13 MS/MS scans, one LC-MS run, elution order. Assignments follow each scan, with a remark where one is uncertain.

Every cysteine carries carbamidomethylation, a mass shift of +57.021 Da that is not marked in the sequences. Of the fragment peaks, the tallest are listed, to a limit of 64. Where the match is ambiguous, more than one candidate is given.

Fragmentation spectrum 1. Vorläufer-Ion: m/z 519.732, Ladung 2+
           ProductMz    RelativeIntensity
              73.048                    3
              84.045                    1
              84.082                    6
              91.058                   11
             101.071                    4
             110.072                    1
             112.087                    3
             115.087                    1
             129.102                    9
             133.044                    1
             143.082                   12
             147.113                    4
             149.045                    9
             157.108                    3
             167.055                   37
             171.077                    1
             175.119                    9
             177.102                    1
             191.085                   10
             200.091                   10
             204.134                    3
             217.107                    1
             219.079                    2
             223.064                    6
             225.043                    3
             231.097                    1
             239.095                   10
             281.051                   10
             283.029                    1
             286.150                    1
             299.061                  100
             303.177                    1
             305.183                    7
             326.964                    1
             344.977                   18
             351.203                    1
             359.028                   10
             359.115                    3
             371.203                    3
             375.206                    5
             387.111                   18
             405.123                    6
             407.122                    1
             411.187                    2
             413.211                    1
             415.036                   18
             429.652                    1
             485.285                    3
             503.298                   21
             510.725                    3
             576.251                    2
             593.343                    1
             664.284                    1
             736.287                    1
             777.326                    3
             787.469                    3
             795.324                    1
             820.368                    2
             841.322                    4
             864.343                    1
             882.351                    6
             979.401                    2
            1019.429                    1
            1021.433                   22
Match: RSMSNCQR (strong, 90%)
Molecular formula: C37H67N17O14S2; Theoretical neutral mass: 1037.4495 Da; Bond coverage: 6 of 7
Fragment ions:
84.045: Q-NH3 immonium
101.071: Q immonium
112.087: R-NH3 immonium
133.044: C(cam) immonium
157.108: y1-H2O
175.119: y1
286.150: y2-NH3
303.177: y2
510.725: precursor-H2O++
576.251: b5
664.284: y5
736.287: b6
795.324: y6
864.343: b7
882.351: y7

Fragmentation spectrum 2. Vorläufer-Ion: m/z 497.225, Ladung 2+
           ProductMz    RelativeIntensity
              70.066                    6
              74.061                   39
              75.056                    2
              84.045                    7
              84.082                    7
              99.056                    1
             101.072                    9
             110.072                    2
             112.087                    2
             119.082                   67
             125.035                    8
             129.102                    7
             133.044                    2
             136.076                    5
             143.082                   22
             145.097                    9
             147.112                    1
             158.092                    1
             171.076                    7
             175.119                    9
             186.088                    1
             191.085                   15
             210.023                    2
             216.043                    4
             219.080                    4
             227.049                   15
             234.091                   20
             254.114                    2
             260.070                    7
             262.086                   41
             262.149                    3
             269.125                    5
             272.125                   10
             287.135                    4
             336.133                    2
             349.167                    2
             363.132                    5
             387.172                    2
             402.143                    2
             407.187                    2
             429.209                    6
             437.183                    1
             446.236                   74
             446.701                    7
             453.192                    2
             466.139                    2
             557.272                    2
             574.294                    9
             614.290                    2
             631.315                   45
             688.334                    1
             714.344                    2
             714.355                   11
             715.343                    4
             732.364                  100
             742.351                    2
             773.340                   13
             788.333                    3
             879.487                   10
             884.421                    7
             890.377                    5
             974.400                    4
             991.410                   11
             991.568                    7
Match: TCTGQPSSR (very strong, 99%)
Molecular formula: C37H64N14O16S; Theoretical neutral mass: 992.4345 Da; Bond coverage: 7 of 8
Fragment ions:
70.066: P immonium
74.061: a1
84.045: Q-NH3 immonium
101.072: Q immonium
112.087: R-NH3 immonium
133.044: C(cam) immonium
158.092: y1-NH3
175.119: y1
186.088: int GQ
234.091: a2
254.114: int PSS-H2O
262.086: b2
262.149: y2
269.125: int TGQ-H2O
272.125: int PSS
287.135: int TGQ
363.132: b3
402.143: b4-H2O
429.209: y4-NH3
446.236: y4
446.701: y8++
557.272: y5-NH3
574.294: y5
614.290: y6-NH3
631.315: y6
714.355: y7-H2O
715.343: y7-NH3
732.364: y7

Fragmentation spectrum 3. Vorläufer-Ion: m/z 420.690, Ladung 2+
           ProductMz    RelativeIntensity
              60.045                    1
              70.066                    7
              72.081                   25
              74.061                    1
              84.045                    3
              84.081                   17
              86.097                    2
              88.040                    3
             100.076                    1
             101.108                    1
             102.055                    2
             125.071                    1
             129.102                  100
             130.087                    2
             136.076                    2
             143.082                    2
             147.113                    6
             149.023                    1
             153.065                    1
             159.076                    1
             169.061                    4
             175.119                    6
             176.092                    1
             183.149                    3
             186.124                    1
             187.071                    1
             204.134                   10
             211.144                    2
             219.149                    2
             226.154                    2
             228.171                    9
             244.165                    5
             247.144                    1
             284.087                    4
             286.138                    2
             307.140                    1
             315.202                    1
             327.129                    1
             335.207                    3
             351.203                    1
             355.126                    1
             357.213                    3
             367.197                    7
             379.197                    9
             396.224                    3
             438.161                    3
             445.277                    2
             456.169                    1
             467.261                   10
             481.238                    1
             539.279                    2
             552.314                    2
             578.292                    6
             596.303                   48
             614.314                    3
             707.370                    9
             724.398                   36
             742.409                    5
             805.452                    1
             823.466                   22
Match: EGDATYGK (strong, 85%); alternatively another sequence or form (very weak, 15%)
Molecular formula: C35H53N9O15; Theoretical neutral mass: 839.3661 Da; Bond coverage: 5 of 7
Fragment ions:
74.061: T immonium
84.045: E-H2O immonium
84.081: K-NH3 immonium
88.040: D immonium
101.108: K immonium
102.055: a1
129.102: y1-H2O
130.087: y1-NH3
136.076: Y immonium
147.113: y1
159.076: a2
169.061: b2-H2O
186.124: y2-H2O
187.071: b2
204.134: y2
284.087: b3-H2O
355.126: b4-H2O
367.197: y3
456.169: b5-H2O
539.279: y5

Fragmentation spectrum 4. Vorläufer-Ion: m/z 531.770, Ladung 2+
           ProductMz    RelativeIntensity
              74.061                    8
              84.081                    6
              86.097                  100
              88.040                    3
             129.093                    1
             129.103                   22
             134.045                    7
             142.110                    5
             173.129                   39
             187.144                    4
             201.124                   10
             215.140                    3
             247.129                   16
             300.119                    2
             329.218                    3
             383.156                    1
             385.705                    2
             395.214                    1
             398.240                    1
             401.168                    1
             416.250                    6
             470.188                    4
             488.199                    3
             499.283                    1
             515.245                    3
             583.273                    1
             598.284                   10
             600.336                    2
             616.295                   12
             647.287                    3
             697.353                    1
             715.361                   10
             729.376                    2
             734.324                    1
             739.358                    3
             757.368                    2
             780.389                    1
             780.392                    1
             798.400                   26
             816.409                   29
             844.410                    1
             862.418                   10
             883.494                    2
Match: SLKSPSDTLD (very strong, 99%)
Molecular formula: C44H75N11O19; Theoretical neutral mass: 1061.5241 Da; Bond coverage: 7 of 9
Fragment ions:
74.061: T immonium
84.081: K-NH3 immonium
86.097: L/I immonium
88.040: D immonium
134.045: y1
173.129: a2
187.144: int TL-CO
201.124: b2
215.140: int TL
247.129: y2
300.119: int PSD
329.218: b3
398.240: b4-H2O
401.168: int PSDT
416.250: b4
600.336: b6
647.287: y6
697.353: b7-H2O
715.361: b7
734.324: y7
798.400: b8-H2O
816.409: b8
844.410: y8-H2O
862.418: y8

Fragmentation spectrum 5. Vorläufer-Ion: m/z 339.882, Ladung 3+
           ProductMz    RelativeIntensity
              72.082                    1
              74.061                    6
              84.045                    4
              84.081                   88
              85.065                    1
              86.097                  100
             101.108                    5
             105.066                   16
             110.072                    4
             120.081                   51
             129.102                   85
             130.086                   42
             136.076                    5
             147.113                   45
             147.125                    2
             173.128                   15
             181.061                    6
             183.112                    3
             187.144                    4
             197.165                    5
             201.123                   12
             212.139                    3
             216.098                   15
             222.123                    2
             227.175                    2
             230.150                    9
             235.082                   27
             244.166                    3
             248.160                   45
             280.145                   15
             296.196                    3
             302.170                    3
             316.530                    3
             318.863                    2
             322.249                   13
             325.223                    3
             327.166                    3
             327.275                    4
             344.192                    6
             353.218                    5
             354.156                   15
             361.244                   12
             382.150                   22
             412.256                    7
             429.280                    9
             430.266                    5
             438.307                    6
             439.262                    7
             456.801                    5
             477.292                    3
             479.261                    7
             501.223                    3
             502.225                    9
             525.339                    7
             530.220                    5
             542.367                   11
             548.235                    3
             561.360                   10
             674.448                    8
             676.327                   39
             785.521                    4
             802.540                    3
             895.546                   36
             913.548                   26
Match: SQKLLSLTK (very strong, 99%)
Molecular formula: C45H84N12O14; Theoretical neutral mass: 1016.6230 Da; Bond coverage: 6 of 8
Fragment ions:
74.061: y1++
84.045: Q-NH3 immonium
84.081: K-NH3 immonium
86.097: L/I immonium
101.108: K immonium
129.102: y1-H2O
130.086: y1-NH3
147.113: y1
216.098: b2
230.150: y2-H2O
248.160: y2
302.170: int SLT
327.166: b3-NH3
344.192: b3
361.244: y3
430.266: y4-H2O
439.262: b4-H2O
456.801: y8-H2O++
561.360: y5
674.448: y6
802.540: y7

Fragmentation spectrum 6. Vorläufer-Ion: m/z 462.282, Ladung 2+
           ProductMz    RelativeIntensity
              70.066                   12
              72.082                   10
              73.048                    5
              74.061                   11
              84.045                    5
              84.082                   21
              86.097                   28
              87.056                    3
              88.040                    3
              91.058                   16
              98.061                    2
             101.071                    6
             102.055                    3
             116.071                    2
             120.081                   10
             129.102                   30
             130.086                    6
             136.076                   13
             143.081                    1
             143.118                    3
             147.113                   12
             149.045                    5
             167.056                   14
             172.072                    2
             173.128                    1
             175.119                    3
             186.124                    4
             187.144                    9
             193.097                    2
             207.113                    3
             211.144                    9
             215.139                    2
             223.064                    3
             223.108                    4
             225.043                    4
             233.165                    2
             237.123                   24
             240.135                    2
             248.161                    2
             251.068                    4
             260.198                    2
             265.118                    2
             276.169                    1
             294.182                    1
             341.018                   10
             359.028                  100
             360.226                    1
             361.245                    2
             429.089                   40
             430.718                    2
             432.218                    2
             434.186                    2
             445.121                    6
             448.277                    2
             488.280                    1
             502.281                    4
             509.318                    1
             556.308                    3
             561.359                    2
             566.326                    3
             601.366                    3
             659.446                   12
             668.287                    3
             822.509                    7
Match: TYGKLTLK (moderate, 70%); alternatively another sequence or form (very weak, 30%)
Fragment ions:
74.061: a1
84.082: K-NH3 immonium
86.097: L/I immonium
129.102: y1-H2O
130.086: y1-NH3
136.076: Y immonium
147.113: y1
237.123: a2
260.198: y2
265.118: b2
361.245: y3
659.446: y6
822.509: y7

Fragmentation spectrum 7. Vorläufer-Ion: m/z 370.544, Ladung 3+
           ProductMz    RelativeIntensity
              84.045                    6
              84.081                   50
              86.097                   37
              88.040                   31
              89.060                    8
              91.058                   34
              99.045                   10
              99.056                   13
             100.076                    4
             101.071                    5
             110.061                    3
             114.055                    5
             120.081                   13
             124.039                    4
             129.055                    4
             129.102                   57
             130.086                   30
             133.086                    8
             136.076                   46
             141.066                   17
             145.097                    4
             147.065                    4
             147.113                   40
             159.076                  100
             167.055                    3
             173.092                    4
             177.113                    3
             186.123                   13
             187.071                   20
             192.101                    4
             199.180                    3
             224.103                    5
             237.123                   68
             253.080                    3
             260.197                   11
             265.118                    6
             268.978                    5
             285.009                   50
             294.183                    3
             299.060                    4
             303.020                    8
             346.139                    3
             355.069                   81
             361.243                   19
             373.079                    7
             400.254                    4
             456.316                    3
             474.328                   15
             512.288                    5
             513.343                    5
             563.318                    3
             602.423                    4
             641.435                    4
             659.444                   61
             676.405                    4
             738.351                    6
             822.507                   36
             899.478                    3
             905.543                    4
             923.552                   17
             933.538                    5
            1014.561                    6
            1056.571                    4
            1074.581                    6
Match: DATYGKLTLK (very strong, 99%)
Molecular formula: C50H84N12O16; Theoretical neutral mass: 1108.6128 Da; Bond coverage: 8 of 9
Fragment ions:
84.081: K-NH3 immonium
86.097: L/I immonium
88.040: a1
129.102: y1-H2O
130.086: y1-NH3
136.076: Y immonium
145.097: int AT-CO
147.113: y1
159.076: a2
173.092: int AT
186.123: int GK
187.071: b2
237.123: int TY-CO
260.197: y2
265.118: int TY
361.243: y3
400.254: int GKLT
456.316: y4-H2O
474.328: y4
602.423: y5
641.435: y6-H2O
659.444: y6
822.507: y7
905.543: y8-H2O
923.552: y8

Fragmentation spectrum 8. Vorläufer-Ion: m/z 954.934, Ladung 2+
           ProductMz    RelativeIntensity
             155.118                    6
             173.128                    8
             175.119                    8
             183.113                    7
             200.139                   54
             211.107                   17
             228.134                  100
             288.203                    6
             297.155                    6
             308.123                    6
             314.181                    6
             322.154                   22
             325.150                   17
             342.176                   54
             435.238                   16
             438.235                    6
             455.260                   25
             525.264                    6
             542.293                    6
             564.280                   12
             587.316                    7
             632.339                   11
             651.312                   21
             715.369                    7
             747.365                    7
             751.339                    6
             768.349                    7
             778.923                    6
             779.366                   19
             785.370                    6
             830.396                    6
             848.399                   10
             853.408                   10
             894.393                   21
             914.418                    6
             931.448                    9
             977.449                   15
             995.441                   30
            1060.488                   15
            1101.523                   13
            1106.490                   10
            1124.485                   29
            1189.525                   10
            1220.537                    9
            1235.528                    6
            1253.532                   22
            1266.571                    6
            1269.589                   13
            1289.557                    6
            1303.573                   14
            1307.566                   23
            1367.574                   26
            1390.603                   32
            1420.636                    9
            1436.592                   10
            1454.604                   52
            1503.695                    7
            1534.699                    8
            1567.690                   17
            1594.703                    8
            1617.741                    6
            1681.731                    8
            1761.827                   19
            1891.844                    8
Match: NLNLSNEETDQSEIRM[Oxidation] (very strong, 99%)
Molecular formula: C75H125N23O33S; Theoretical neutral mass: 1907.8531 Da; Bond coverage: 13 of 15
Fragment ions:
200.139: a2
211.107: b2-NH3
228.134: b2
314.181: a3
322.154: y2
325.150: b3-NH3
342.176: b3
435.238: y3
438.235: b4-NH3
455.260: b4
525.264: b5-NH3
542.293: b5
564.280: y4
587.316: y5-CH4SO
651.312: y5
715.369: y6-CH4SO
768.349: b7-NH3
779.366: y6
785.370: b7
830.396: y7-CH4SO
894.393: y7
914.418: b8
931.448: y8-CH4SO
995.441: y8
1060.488: y9-CH4SO
1124.485: y9
1189.525: y10-CH4SO
1235.528: y10-H2O
1253.532: y10
1303.573: y11-CH4SO
1367.574: y11
1390.603: y12-CH4SO
1436.592: y12-H2O
1454.604: y12
1503.695: y13-CH4SO
1567.690: y13
1617.741: y14-CH4SO
1681.731: y14

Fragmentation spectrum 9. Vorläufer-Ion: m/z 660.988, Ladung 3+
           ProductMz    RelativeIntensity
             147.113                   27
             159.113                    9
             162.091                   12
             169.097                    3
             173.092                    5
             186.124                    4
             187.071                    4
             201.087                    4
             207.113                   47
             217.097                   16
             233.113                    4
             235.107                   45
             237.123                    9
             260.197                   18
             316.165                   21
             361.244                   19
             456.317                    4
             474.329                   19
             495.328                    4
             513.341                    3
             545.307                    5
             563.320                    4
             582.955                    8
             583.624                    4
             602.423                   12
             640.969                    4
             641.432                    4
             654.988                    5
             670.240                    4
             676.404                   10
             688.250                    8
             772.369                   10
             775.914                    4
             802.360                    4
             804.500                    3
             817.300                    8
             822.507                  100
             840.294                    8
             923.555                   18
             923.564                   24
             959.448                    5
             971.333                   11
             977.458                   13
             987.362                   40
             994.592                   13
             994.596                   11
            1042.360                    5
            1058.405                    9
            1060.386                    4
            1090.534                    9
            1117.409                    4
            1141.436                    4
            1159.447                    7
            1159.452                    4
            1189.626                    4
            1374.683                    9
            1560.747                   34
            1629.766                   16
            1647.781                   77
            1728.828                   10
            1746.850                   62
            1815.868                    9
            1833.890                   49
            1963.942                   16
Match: FSVSGEGEGDATYGKLTLK, carrying a sodium ion in place of a proton (+21.982 Da) at an undetermined site (strong, 90%)
Fragment ions:
147.113: y1
173.092: int AT
186.124: int GK
187.071: int GE
207.113: a2
217.097: b2-H2O
235.107: b2
260.197: y2
316.165: b3-H2O
361.244: y3
456.317: y4-H2O
474.329: y4
582.955: y17+++
602.423: y5
641.432: y6-H2O
654.988: precursor-H2O+++
772.369: y15-NH3++
804.500: y7-H2O
822.507: y7
923.555: y8
987.362: b10
994.592: y9
1058.405: b11
1141.436: b12-H2O
1159.452: b12
1374.683: y13
1560.747: y15
1629.766: y16-H2O
1647.781: y16
1728.828: y17-H2O
1746.850: y17
1815.868: y18-H2O
1833.890: y18

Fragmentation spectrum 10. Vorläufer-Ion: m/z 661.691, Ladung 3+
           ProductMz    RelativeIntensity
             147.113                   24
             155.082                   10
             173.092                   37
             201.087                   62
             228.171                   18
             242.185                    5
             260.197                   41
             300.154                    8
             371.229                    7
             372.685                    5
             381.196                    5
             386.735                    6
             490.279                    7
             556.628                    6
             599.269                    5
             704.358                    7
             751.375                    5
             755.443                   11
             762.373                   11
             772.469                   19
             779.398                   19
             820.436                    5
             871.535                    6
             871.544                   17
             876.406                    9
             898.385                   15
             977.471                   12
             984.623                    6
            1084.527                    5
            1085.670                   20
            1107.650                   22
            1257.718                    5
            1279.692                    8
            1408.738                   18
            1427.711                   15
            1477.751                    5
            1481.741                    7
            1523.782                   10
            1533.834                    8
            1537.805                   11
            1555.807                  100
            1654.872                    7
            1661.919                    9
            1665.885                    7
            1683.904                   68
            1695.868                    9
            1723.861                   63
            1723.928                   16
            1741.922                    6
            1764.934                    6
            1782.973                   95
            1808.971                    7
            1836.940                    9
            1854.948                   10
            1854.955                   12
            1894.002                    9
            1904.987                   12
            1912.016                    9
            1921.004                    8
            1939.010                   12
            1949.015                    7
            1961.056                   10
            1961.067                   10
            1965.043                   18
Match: AEVKFEGDTLVNRIELK with a sodium ion in place of a proton (+21.982 Da); the site is not settled (strong, 90%)
Fragment ions:
147.113: y1
173.092: a2
201.087: b2
228.171: int VK
242.185: y2-H2O
260.197: y2
300.154: b3
371.229: y3-H2O
372.685: b7-NH3++
381.196: b7++
386.735: y6++
704.358: b6
755.443: y6-NH3
772.469: y6
871.535: y7
898.385: b8
984.623: y8
1085.670: y9
1279.692: y11
1408.738: y12
1481.741: b13
1537.805: y13-H2O
1555.807: y13
1665.885: y14-H2O
1683.904: y14
1695.868: a15
1723.861: b15
1782.973: y15
1836.940: b16
1894.002: y16-H2O
1912.016: y16

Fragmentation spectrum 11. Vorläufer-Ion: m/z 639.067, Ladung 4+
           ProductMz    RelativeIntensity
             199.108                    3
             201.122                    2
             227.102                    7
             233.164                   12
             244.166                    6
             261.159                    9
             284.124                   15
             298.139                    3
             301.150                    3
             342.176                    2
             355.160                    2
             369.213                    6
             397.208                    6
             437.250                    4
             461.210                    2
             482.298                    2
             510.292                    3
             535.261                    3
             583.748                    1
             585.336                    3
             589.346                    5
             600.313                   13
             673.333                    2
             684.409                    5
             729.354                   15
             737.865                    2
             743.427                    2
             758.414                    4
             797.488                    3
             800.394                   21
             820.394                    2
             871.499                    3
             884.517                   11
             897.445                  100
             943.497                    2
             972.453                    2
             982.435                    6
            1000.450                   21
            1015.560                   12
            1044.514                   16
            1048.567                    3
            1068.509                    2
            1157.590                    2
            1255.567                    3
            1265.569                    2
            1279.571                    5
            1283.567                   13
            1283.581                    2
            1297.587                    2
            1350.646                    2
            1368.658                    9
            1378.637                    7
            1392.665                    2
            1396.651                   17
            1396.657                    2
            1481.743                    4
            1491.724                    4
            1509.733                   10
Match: SAEKHSCTVPEGLLFPAEYYVR (strong, 90%)
Molecular formula: C115H173N29O35S; Theoretical neutral mass: 2552.2370 Da; Bond coverage: 9 of 21
Fragment ions:
199.108: int PE-CO
201.122: int TV
227.102: int PE
233.164: int LF-CO
261.159: int LF
284.124: int PEG
298.139: int PAE
397.208: int PEGL
437.250: y3
510.292: int PEGLL
535.261: b5-H2O
600.313: y4
729.354: y5
800.394: y6
820.394: b15-NH3++
897.445: y7
972.453: a9
982.435: b9-H2O
1000.450: b9
1044.514: y8
1157.590: y9
1255.567: a12
1283.567: b12
1368.658: a13
1378.637: b13-H2O
1396.651: b13
1481.743: a14
1491.724: b14-H2O
1509.733: b14

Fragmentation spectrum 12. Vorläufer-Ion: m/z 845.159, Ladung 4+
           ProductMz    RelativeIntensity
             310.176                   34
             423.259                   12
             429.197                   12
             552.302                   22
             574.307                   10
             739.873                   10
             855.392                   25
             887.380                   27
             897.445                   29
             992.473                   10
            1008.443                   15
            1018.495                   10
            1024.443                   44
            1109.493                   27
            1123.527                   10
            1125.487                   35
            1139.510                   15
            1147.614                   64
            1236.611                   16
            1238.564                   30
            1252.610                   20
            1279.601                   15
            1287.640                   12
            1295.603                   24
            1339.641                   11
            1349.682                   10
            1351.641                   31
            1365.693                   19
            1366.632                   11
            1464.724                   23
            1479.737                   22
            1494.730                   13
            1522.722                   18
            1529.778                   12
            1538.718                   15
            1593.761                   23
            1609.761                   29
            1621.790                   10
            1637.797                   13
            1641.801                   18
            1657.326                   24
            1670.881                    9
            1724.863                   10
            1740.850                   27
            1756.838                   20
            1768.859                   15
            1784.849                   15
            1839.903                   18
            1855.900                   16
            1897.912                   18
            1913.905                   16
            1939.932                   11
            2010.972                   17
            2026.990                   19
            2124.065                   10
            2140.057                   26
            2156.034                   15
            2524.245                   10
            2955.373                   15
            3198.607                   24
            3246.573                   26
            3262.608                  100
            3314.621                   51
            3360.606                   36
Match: DPNEKRDHM[Oxidation]VLLEFVTAAGITHGM[Dioxidation]DELYK (strong, 85%); alternatively another sequence or form (very weak, 15%)
Molecular formula: C146H229N39O49S2; Theoretical neutral mass: 3376.6068 Da; Bond coverage: 19 of 28
Fragment ions:
310.176: y2
423.259: y3
552.302: y4
855.392: b7
887.380: y7
992.473: b8
1024.443: y8
1125.487: y9
1139.510: b9
1238.564: b10
1287.640: b11-CH4SO
1295.603: y11
1351.641: b11
1366.632: y12
1464.724: b12
1529.778: b13-CH4SO
1538.718: y14
1593.761: b13
1637.797: y15
1740.850: b14
1784.849: y16
1839.903: b15
1913.905: y17
2026.990: y18
2140.057: b19
2955.373: b26
3198.607: y28-CH4SO
3262.608: y28

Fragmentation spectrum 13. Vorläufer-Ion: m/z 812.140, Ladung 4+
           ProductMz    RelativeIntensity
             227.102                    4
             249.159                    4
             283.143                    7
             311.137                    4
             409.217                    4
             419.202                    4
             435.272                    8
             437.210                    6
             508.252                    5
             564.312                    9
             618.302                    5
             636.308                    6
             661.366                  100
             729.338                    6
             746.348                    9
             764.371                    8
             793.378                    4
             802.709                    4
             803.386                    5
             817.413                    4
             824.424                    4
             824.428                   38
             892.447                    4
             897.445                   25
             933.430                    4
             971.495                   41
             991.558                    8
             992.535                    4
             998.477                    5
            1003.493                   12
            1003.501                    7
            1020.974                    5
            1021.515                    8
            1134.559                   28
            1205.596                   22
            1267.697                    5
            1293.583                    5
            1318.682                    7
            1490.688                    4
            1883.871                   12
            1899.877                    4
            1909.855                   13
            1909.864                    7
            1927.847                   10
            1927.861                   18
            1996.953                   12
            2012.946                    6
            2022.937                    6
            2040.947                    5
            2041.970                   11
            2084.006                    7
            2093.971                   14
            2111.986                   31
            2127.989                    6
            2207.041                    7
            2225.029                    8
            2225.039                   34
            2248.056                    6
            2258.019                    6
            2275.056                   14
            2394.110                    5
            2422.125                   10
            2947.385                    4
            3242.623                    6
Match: EGIHAQQKEPMIGVNQELAYFYPELFR plus a calcium ion in place of two protons (+37.947 Da), site not determined (strong, 90%)
Fragment ions:
227.102: int EP
283.143: int YF-CO
311.137: int YF
409.217: a4
419.202: b4-H2O
435.272: y3
437.210: b4
508.252: b5
564.312: y4
618.302: b6-H2O
636.308: b6
661.366: y5
746.348: b7-H2O
764.371: b7
824.428: y6
933.430: y15-H2O++
971.495: y7
1003.493: b9-H2O
1020.974: b18++
1021.515: b9
1134.559: y8
1205.596: y9
1318.682: y10
1883.871: y15
1899.877: a17
1909.855: b17-H2O
1927.861: b17
1996.953: y16
2012.946: a18
2022.937: b18-H2O
2040.947: b18
2093.971: b19-H2O
2111.986: b19
2127.989: y17
2207.041: y18-H2O
2225.039: y18
2258.019: b20-NH3
2275.056: b20
2394.110: a21
2422.125: b21

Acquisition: The sample was taken from Homo sapiens. Digestion of the proteins employed trypsin. Instrument: Q Exactive (fragmentation by HCD).